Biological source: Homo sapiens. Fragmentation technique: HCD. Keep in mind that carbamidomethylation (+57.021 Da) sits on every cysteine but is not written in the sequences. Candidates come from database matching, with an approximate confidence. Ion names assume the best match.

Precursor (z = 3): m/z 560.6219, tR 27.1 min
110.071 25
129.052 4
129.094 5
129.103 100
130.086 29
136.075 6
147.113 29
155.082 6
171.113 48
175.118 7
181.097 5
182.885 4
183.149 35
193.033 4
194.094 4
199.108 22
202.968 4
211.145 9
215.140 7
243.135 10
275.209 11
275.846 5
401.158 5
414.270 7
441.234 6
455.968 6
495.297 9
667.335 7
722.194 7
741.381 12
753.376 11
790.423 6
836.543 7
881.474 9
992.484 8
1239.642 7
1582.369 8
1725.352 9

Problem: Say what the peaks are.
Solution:
129.103 → y1-H2O
171.113 → a2
183.149 → internal PL-CO
147.113 → y1
130.086 → y1-NH3
199.108 → b2
741.381 → y12^2+
753.376 → y6
275.209 → y2
243.135 → internal LE
881.474 → y7
495.297 → y4
211.145 → internal PL
1239.642 → y10
215.140 → internal LE-CO
441.234 → b4
136.075 → imm(Y)
181.097 → b2-H2O

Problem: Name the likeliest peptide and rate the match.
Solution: {"TPLETQEKEEGYKK": "99%"}

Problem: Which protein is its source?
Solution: Polypeptide N-acetylgalactosaminyltransferase 6 (GALNT6, Q8NCL4), residues 126 to 139.